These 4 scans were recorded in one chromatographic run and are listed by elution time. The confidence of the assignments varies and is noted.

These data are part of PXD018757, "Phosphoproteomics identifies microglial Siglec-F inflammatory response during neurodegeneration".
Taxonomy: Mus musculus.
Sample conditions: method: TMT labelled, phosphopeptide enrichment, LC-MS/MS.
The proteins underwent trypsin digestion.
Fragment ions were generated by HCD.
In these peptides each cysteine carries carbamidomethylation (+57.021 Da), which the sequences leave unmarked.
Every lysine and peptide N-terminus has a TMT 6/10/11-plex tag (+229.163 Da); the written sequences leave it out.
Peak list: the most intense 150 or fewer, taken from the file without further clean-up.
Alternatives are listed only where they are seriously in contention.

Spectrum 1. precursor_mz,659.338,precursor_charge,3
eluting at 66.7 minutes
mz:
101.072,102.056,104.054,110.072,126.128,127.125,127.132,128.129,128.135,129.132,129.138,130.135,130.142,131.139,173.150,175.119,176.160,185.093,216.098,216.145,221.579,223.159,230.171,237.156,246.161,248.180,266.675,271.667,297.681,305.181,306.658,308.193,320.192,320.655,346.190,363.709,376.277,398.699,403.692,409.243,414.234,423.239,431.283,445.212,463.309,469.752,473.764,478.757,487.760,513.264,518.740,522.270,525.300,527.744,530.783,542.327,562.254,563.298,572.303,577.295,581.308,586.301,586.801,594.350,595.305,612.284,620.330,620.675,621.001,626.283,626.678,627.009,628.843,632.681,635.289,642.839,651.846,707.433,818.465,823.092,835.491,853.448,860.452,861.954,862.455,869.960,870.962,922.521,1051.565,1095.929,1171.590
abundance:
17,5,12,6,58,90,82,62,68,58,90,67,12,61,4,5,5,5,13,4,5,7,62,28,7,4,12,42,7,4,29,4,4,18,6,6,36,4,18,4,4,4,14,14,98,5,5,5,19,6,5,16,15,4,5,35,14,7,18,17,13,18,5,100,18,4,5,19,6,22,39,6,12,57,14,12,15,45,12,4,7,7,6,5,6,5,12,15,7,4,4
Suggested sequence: SRS(+79.97)PSTESQLMSK - 95%
Modifications: phosphorylation on S3
Assignments: 101.072 immonium Q, 102.056 immonium E, 104.054 immonium M, 126.128 reporter ion, 127.125 reporter ion, 127.132 reporter ion, 128.129 reporter ion, 128.135 reporter ion, 129.132 reporter ion, 129.138 reporter ion, 130.135 reporter ion, 130.142 reporter ion, 131.139 reporter ion, 185.093 internal-PS, 216.098 internal-SQ, 230.171 tag ion, 237.156 b2^2, 271.667 b3-H3PO4^2, 297.681 y3^2, 320.192 b4-H3PO4^2, 320.655 b3^2, 363.709 b5-H3PO4^2, 376.277 y1, 403.692 b5-H2O^2, 409.243 y5-H2O^2, 414.234 b6-H3PO4^2, 463.309 y2, 478.757 b7-H3PO4^2, 518.740 b7-H2O^2, 522.270 b8-H3PO4^2, 527.744 b7^2, 542.327 b3-H3PO4, 562.254 b8-H2O^2, 586.301 b9-H3PO4^2, 586.801 b9-H3PO4^2+i, 594.350 y3, 620.330 y9^2, 626.283 b9-H2O^2, 626.678 precursor-H3PO4^3, 627.009 precursor-H3PO4^3+i, 635.289 b9^2, 642.839 b10-H3PO4^2, 707.433 y4, 818.465 y5-NH3, 835.491 y5, 922.521 y6, 1051.565 y7, 1171.590 b9-H3PO4

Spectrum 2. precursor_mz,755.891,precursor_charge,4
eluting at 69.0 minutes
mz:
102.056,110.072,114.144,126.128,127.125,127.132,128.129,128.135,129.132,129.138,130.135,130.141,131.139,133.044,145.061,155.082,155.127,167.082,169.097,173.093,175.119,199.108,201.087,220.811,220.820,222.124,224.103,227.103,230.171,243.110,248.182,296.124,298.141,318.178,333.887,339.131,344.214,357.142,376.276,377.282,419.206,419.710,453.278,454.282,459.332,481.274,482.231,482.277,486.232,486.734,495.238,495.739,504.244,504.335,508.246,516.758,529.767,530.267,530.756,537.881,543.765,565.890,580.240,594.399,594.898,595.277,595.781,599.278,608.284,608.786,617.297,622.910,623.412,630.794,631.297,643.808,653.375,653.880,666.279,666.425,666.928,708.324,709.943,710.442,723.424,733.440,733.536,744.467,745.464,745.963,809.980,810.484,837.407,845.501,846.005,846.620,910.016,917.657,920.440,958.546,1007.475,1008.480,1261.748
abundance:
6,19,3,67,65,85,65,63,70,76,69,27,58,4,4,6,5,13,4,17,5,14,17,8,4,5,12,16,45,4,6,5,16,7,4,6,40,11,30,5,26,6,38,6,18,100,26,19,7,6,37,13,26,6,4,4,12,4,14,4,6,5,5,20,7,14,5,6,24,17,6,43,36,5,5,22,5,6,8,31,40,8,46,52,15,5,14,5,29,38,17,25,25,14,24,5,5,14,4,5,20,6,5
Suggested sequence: NHPGSDTS(+79.97)PEAEASSGGGGVALKK - 75%; alternatively NHPGSDT(+79.97)SPEAEASSGGGGVALKK - 20%
These differ only in where the modification sits.
Assignments, taking the likeliest candidate: 102.056 immonium E, 110.072 immonium H, 126.128 reporter ion, 127.125 reporter ion, 127.132 reporter ion, 128.129 reporter ion, 128.135 reporter ion, 129.132 reporter ion, 129.138 reporter ion, 130.135 reporter ion, 130.141 reporter ion, 131.139 reporter ion, 145.061 internal-GS, 155.082 internal-PG, 173.093 internal-EA-CO, 199.108 internal-PE-CO, 201.087 internal-EA, 227.103 internal-PE, 230.171 tag ion, 298.141 internal-PEA, 318.178 b4^2, 344.214 b1, 357.142 internal-PGSD, 376.276 y1, 377.282 y1+i, 419.206 b6^2, 419.710 b6^2+i, 453.278 a2, 454.282 a2+i, 459.332 y4^2, 481.274 b2, 482.277 b2+i, 504.244 b8-H3PO4^2, 565.890 y7^2, 594.399 y8^2, 594.898 y8^2+i, 622.910 y9^2, 623.412 y9^2+i, 666.279 b10^2, 666.425 y10^2, 666.928 y10^2+i, 709.943 y11^2, 710.442 y11^2+i, 733.536 y2, 745.464 y12^2, 745.963 y12^2+i, 809.980 y13^2, 810.484 y13^2+i, 837.407 b6, 845.501 y14^2, 846.005 y14^2+i, 846.620 y3, 910.016 y15^2, 917.657 y4, 920.440 b7-H2O, 958.546 y16^2, 1007.475 b8-H3PO4, 1008.480 b8-H3PO4+i

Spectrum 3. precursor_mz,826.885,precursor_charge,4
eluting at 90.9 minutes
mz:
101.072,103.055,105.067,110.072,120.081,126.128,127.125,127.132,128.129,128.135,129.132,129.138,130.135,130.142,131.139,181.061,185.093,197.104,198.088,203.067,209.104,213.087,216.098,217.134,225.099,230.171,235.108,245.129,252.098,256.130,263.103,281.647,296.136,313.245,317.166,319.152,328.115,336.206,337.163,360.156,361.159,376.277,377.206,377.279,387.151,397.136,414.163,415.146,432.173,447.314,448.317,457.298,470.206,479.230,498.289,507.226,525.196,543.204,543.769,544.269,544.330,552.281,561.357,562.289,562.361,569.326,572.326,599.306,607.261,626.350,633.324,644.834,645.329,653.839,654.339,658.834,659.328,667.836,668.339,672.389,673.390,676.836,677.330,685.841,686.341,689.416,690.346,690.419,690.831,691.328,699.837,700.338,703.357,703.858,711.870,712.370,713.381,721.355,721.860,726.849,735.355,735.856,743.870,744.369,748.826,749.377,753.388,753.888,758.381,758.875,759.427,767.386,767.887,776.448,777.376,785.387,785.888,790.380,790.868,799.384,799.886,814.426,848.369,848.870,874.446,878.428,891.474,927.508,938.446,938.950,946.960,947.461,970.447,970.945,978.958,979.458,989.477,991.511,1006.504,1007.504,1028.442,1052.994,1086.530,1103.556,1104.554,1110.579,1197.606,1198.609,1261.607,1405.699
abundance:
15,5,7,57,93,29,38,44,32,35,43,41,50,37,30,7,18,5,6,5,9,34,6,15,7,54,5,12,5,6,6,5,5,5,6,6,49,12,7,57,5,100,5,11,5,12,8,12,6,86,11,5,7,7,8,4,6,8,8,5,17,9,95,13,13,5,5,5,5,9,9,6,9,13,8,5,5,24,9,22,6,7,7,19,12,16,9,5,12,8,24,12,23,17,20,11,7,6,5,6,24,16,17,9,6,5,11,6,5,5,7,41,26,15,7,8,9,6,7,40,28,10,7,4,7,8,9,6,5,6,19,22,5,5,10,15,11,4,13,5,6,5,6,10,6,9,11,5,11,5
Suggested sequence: M(+15.99)GQAGSTIS(+79.97)NSHAQPFDFPDDSQNAK - 50%; alternatively M(+15.99)GQAGSTISNS(+79.97)HAQPFDFPDDSQNAK - 35%; alternatively M(+15.99)GQAGST(+79.97)ISNSHAQPFDFPDDSQNAK - 10%
These differ only in where the modification sits.
Assignments, taking the likeliest candidate: 101.072 immonium Q, 110.072 immonium H, 120.081 immonium F, 126.128 reporter ion, 127.125 reporter ion, 127.132 reporter ion, 128.129 reporter ion, 128.135 reporter ion, 129.132 reporter ion, 129.138 reporter ion, 130.135 reporter ion, 130.142 reporter ion, 131.139 reporter ion, 185.093 internal-PD-CO, 197.104 internal-SH-CO, 198.088 internal-SQ-H2O, 203.067 internal-DS, 209.104 internal-HA, 213.087 internal-PD, 216.098 internal-SQ, 217.134 internal-PF-CO, 225.099 internal-SH, 230.171 tag ion, 235.108 internal-FD-CO, 245.129 internal-PF, 263.103 internal-FD, 296.136 internal-SHA, 328.115 internal-PDD, 337.163 internal-HAQ, 360.156 internal-PFD, 361.159 internal-PFD+i, 376.277 y1, 377.206 b1, 377.279 y1+i, 415.146 internal-PDDS, 447.314 y2, 448.317 y2+i, 498.289 b3-CH4SO, 507.226 internal-PFDF, 543.204 internal-PDDSQ, 543.769 y8-NH3^2, 544.269 y8-NH3^2+i, 544.330 y3-NH3, 552.281 y8^2, 561.357 y3, 562.289 b3, 562.361 y3+i, 569.326 b4-CH4SO, 626.350 b5-CH4SO, 633.324 b4, 672.389 y4-NH3, 673.390 y4-NH3+i, 689.416 y4, 690.346 b5, 690.419 y4+i, 699.837 b12-H3PO4^2, 700.338 b12-H3PO4^2+i, 713.381 b6-CH4SO, 735.355 b13-H3PO4^2, 735.856 b13-H3PO4^2+i, 748.826 b12^2, 759.427 y5-NH3, 776.448 y5, 777.376 b6, 799.384 b14-H3PO4^2, 799.886 b14-H3PO4^2+i, 814.426 b7-CH4SO, 848.369 b14^2, 848.870 b14^2+i, 874.446 y6-NH3, 878.428 b7, 891.474 y6, 927.508 b8-CH4SO, 978.958 b17-H3PO4^2, 979.458 b17-H3PO4^2+i, 989.477 y7-NH3, 991.511 b8, 1006.504 y7, 1007.504 y7+i, 1086.530 y8-NH3, 1103.556 y8, 1104.554 y8+i, 1261.607 b11-H3PO4

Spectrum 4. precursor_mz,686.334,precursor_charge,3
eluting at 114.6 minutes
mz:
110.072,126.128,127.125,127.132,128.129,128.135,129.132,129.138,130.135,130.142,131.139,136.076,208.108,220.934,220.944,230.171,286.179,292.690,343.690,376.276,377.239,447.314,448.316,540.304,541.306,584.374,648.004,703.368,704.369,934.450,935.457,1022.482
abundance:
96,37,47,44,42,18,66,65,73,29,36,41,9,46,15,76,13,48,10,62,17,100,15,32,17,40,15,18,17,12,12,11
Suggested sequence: FYYSSGSSS(+79.97)PTHAK - 40%; alternatively FYYSSGSS(+79.97)SPTHAK - 30%; alternatively FYYSSGS(+79.97)SSPTHAK - 15%
These differ only in where the modification sits.
Assignments, taking the likeliest candidate: 110.072 immonium H, 126.128 reporter ion, 127.125 reporter ion, 127.132 reporter ion, 128.129 reporter ion, 128.135 reporter ion, 129.132 reporter ion, 129.138 reporter ion, 130.135 reporter ion, 130.142 reporter ion, 131.139 reporter ion, 136.076 immonium Y, 230.171 tag ion, 292.690 y3^2, 376.276 y1, 377.239 b1, 447.314 y2, 448.316 y2+i, 540.304 b2, 541.306 b2+i, 584.374 y3, 703.368 b3, 934.450 b6, 935.457 b6+i